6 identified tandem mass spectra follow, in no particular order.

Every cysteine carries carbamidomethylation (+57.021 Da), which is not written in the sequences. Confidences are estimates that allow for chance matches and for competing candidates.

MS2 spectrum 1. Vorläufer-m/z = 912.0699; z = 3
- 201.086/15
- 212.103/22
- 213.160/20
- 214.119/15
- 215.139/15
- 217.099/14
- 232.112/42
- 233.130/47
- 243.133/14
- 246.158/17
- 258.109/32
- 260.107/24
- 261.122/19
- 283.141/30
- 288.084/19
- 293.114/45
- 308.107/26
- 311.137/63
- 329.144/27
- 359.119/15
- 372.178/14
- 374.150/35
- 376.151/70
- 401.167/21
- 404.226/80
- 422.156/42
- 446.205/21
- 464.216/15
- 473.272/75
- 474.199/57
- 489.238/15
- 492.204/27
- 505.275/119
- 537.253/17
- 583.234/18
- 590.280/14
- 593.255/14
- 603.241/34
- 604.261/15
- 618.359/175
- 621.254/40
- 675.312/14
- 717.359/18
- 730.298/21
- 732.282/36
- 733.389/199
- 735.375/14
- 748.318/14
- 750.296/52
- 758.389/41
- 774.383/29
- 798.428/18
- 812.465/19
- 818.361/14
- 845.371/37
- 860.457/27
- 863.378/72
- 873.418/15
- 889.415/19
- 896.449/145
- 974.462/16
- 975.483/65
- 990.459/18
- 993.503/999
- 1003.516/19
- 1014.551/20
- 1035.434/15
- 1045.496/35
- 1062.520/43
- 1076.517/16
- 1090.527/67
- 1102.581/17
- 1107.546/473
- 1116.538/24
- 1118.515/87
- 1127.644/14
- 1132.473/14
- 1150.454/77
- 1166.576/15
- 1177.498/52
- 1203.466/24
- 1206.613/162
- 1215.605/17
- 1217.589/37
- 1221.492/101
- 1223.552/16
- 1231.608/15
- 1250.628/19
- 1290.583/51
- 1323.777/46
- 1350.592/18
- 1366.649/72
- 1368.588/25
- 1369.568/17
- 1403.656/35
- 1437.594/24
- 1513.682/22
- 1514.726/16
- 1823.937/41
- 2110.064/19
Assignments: 201.086: b2, 212.103: internal NP, 214.119: internal VN, 215.139: internal IT, 232.112: internal CV-CO, 233.130: internal PY-CO, 243.133: internal EL, 246.158: y2, 258.109: b3, 260.107: internal CV, 261.122: internal PY, 288.084: internal GDD, 293.114: internal YE, 308.107: internal FC, 311.137: b4-H2O, 329.144: b4, 359.119: internal GDDA, 372.178: internal EEL, 374.150: internal CVN, 376.151: internal PYD, 401.167: internal LGDD, 404.226: y4, 422.156: internal YEE, 464.216: a5, 474.199: b5-H2O, 489.238: internal PYDI, 492.204: b5, 505.275: y5, 590.280: internal PYDIT, 593.255: a6, 603.241: b6-H2O, 618.359: y6, 621.254: b6, 675.312: y12-NH3²⁺, 732.282: b7-H2O, 733.389: y7, 750.296: b7, 845.371: b8-H2O, 863.378: b8, 896.449: y8, 975.483: y9-H2O, 993.503: y9, 1035.434: b10, 1090.527: y10-NH3, 1107.546: y10, 1150.454: b11, 1206.613: y11, 1221.492: b12, 1366.649: y12
Interpretation: EAGAYEELGDDAFCVNPYDITGTAR
Chance of being right: 99%
Precursor error: +0.5 ppm | Matched intensity: 75%

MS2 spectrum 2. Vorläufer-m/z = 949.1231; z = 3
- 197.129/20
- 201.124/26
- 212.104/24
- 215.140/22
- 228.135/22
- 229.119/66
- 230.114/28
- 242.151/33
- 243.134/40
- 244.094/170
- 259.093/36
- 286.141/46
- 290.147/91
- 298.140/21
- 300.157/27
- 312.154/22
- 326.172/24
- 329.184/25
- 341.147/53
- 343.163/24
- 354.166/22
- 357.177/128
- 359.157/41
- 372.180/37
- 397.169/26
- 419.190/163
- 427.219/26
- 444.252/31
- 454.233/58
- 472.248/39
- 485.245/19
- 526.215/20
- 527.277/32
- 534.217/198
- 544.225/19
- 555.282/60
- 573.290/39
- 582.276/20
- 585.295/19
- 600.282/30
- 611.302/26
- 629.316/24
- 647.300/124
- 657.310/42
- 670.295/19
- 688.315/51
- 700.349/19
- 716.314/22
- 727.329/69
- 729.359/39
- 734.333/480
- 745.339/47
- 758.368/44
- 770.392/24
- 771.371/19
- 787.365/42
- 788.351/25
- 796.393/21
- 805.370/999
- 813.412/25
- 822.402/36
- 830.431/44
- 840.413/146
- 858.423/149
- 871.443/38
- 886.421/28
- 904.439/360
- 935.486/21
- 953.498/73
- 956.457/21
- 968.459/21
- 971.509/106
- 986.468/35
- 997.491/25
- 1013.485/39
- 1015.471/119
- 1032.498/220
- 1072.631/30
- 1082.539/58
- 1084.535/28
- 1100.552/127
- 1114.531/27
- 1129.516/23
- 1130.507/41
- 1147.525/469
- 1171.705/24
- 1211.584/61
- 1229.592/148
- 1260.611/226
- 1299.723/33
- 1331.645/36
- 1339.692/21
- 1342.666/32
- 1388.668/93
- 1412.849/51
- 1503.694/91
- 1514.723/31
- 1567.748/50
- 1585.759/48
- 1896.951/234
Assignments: 197.129: internal LT-H2O, 201.124: internal SL, 212.104: b3-H2O, 215.140: internal LT, 228.135: internal QV, 229.119: internal LD, 230.114: b3, 242.151: internal GAL, 243.134: internal EL, 244.094: internal DQ, 259.093: internal EE, 286.141: internal DGL, 290.147: y2, 300.157: internal ALD, 341.147: b4-H2O, 343.163: internal DQV, 354.166: internal LEE-H2O, 357.177: internal LDQ, 359.157: b4, 372.180: internal LEE, 419.190: y3, 454.233: b5-H2O, 534.217: y4, 555.282: b6-H2O, 573.290: b6, 647.300: y5, 688.315: b7, 727.329: b8-H2O, 734.333: y6, 745.339: b8, 787.365: y7-H2O, 788.351: y7-NH3, 805.370: y7, 830.431: a9, 840.413: b9-H2O, 858.423: b9, 886.421: y8-H2O, 904.439: y8, 953.498: b10-H2O, 971.509: b10, 1015.471: y9-NH3, 1032.498: y9, 1082.539: b11-H2O, 1100.552: b11, 1129.516: y10-H2O, 1130.507: y10-NH3, 1147.525: y10, 1211.584: b12-H2O, 1229.592: b12, 1260.611: y11, 1331.645: y12, 1342.666: b13, 1388.668: y13, 1503.694: y14, 1514.723: b15, 1567.748: b16-H2O, 1585.759: b16
Interpretation: AGTELTDGLLEELDGALDQVASLDEDR
Chance of being right: 99%
Precursor error: -1.3 ppm | Matched intensity: 82%

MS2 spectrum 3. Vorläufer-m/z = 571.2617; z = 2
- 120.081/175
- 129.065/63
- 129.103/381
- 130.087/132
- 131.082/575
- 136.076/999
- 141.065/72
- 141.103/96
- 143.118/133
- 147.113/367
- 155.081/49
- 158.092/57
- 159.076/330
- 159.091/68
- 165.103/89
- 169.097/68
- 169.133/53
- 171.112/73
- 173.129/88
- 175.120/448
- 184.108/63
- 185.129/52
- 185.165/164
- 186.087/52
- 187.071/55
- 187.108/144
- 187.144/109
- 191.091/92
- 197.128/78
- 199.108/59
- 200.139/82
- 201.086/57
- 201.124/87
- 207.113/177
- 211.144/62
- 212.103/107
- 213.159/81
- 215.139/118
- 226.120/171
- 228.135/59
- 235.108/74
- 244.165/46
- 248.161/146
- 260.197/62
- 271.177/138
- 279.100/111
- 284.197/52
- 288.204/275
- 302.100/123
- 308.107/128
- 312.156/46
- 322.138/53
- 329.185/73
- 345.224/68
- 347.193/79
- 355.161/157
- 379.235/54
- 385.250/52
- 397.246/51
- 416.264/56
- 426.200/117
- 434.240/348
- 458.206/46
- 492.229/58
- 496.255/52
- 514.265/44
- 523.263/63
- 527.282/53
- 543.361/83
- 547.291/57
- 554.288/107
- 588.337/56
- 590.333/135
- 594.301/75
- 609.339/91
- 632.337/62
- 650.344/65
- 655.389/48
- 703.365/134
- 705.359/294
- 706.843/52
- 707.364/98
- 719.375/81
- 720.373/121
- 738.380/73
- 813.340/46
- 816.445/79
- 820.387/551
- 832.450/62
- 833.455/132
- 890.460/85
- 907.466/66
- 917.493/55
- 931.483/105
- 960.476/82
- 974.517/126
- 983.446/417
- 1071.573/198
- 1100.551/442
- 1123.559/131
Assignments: 129.103: y1-H2O, 130.087: y1-NH3, 131.082: a2, 136.076: imm Y, 141.065: b2-H2O, 147.113: y1, 159.076: b2, 159.091: imm W, 248.161: y2, 322.138: b3, 434.240: y3, 458.206: internal DGVW, 492.229: y8²⁺, 590.333: y5, 705.359: y6, 820.387: y7, 983.446: y8
Interpretation: SAYDDGVWTK
Chance of being right: 99%
Precursor error: +0.1 ppm | Matched intensity: 38%

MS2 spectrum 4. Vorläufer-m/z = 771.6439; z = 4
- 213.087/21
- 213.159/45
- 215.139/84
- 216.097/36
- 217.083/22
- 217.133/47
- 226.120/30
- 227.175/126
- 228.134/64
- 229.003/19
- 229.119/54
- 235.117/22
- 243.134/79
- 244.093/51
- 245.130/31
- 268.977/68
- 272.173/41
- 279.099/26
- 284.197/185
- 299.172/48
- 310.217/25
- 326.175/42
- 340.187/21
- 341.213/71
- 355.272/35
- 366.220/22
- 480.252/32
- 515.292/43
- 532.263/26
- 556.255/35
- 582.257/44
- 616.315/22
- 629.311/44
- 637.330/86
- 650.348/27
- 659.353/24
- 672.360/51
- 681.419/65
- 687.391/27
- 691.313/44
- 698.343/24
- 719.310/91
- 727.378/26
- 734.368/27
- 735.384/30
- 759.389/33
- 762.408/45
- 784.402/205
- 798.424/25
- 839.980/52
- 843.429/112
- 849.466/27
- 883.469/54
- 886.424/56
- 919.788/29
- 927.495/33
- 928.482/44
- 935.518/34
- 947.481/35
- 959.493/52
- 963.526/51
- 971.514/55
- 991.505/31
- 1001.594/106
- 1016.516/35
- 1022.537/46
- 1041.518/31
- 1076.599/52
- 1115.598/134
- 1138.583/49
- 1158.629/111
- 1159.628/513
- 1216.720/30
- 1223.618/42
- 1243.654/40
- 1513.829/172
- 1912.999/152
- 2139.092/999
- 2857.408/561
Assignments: 213.159: internal VL, 215.139: internal IT, 217.083: internal TD, 227.175: b2, 228.134: internal GGL, 229.119: internal VE, 244.093: internal EGG, 272.173: y2, 284.197: internal AVL, 310.217: b3-H2O, 341.213: y6²⁺, 672.360: y12²⁺, 681.419: y6, 759.389: y22³⁺, 843.429: y16²⁺, 886.424: y25³⁺, 928.482: y18²⁺, 1115.598: y10, 1138.583: y22²⁺, 1513.829: y14, 1912.999: y19, 2139.092: y21, 2857.408: y27
Interpretation: IITVEDHHPEGGLGDAVLDAFTDGRPVPR
Chance of being right: 90%
Precursor error: -0.2 ppm | Matched intensity: 52%

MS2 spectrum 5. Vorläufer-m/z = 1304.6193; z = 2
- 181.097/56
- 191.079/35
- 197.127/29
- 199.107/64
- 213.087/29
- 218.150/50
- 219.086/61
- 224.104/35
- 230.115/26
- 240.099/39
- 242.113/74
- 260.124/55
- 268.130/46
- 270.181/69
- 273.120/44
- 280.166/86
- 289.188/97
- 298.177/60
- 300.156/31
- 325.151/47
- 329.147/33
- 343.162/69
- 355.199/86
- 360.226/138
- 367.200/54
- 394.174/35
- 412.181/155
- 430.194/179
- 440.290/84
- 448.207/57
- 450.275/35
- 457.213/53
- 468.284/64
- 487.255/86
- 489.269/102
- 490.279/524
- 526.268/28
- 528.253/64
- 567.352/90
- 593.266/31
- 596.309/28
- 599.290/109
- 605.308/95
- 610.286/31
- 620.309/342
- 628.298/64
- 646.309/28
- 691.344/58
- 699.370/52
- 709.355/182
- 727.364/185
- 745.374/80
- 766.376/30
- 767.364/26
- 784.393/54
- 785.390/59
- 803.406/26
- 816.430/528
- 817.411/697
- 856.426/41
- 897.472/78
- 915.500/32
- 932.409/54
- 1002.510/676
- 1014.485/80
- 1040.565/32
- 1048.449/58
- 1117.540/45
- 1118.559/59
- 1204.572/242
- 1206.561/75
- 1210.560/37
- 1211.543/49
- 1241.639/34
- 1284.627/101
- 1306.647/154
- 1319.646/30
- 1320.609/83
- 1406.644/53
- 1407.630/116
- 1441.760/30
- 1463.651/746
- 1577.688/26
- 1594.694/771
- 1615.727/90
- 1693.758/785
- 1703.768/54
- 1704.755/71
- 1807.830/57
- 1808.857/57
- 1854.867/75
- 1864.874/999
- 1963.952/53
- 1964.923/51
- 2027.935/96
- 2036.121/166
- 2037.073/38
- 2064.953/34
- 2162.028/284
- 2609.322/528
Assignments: 181.097: internal PT-H2O, 197.127: internal PV, 199.107: internal PT, 218.150: y2, 242.113: b3-H2O, 260.124: b3, 270.181: internal VGI, 280.166: internal PTV-H2O, 289.188: y3, 298.177: internal PTV, 343.162: b4-H2O, 355.199: internal PTVG, 360.226: y4, 430.194: b5-H2O, 448.207: b5, 457.213: internal PVME, 468.284: internal PTVGI, 489.269: y5, 528.253: internal PVMEA, 567.352: internal PTVGIV, 599.290: internal PVMEAA, 620.309: y6, 628.298: b7-H2O, 646.309: b7, 727.364: b8-H2O, 745.374: b8, 784.393: b9-H2O, 816.430: y8, 897.472: b10-H2O, 1002.510: y9, 1117.540: y10, 1204.572: y11, 1406.644: y13, 1463.651: y14, 1594.694: y15, 1693.758: y16
Interpretation: TASTSPTVGIVMGSDSDWPVMEAAAK
Chance of being right: 99%
Precursor error: +1.7 ppm | Matched intensity: 49%

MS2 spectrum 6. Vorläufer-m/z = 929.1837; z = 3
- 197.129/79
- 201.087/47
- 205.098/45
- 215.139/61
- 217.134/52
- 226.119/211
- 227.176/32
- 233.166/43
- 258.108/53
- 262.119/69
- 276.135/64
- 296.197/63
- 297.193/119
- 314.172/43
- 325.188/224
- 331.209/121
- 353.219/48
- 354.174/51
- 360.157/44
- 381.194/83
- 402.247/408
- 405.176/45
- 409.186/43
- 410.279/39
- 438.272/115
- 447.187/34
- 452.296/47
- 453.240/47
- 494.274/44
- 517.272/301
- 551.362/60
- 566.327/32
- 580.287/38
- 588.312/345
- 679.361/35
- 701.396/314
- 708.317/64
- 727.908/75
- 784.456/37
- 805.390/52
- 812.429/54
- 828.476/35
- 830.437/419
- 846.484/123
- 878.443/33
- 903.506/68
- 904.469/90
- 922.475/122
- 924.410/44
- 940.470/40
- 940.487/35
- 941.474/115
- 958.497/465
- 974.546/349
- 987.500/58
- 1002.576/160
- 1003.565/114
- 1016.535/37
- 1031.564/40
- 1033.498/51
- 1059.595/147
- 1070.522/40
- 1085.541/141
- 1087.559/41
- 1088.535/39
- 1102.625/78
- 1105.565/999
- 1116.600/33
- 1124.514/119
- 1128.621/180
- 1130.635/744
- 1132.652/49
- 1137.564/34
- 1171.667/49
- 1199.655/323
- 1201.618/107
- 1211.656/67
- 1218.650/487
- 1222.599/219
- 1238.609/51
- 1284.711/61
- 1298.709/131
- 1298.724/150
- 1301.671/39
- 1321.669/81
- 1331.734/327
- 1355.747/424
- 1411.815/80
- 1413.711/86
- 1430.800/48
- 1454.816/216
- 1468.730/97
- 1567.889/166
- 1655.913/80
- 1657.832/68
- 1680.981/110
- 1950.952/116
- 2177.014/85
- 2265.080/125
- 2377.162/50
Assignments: 197.129: internal VP, 226.119: internal GAP, 227.176: internal LL, 258.108: internal QE, 276.135: internal FQ, 296.197: internal VPV, 314.172: internal ELA, 325.188: internal VGAP, 331.209: y3, 353.219: b4, 402.247: y4, 405.176: internal FQE, 438.272: internal PGAVL, 517.272: y5, 551.362: b6, 588.312: y6, 701.396: y7, 727.908: b17²⁺, 784.456: b18²⁺, 812.429: y8-H2O, 828.476: b9-H2O, 830.437: y8, 846.484: b9, 903.506: b10, 940.487: y9-H2O, 941.474: y9-NH3, 958.497: y9, 1002.576: b11, 1059.595: b12, 1087.559: y10-H2O, 1088.535: y10-NH3, 1105.565: y10, 1130.635: b13, 1201.618: y11-NH3, 1218.650: y11, 1284.711: b15, 1331.734: y12, 1355.747: b16, 1430.800: y13, 1454.816: b17, 1567.889: b18, 1655.913: y16, 1680.981: b19
Interpretation: GVPVVVASHGVGAPGAVLLFQELADAGVR
Chance of being right: 99%
Precursor error: +0.2 ppm | Matched intensity: 64%

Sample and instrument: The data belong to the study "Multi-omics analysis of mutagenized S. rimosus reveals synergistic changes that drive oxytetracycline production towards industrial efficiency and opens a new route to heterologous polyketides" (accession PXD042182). Sample source (organism): Streptomyces rimosus subsp. rimosus. The proteins had been digested by trypsin. The mass spectrometer used for acquisition was Q Exactive HF. The peak lists were processed by MaxQuant, which moves fragments of known charge to their 1+ m/z.